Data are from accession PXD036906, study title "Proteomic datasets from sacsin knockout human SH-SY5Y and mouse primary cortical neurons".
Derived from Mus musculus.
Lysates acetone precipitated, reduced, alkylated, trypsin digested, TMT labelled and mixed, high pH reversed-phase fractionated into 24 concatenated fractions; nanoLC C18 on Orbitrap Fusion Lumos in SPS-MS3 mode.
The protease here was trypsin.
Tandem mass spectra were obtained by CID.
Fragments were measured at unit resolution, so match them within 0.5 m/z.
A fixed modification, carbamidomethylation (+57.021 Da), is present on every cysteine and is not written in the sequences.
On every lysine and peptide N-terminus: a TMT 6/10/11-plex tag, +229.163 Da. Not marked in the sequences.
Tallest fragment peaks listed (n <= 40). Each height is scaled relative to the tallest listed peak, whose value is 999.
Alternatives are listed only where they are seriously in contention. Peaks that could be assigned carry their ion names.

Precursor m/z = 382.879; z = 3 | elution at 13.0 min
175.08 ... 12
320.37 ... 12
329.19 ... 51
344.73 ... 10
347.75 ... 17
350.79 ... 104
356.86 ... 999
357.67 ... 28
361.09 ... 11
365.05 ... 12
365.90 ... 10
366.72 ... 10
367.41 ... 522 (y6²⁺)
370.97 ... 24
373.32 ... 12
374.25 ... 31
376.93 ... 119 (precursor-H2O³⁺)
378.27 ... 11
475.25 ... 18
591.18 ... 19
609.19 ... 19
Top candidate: AINGSYHR [good]
Chemical formula: C47[13C]4H80N15[15N]O14; Cleavages seen: 1 of 7; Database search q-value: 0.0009; Observed mass: 1145.615 Da; Order not shown by the fragments: A1-I2, N3-R8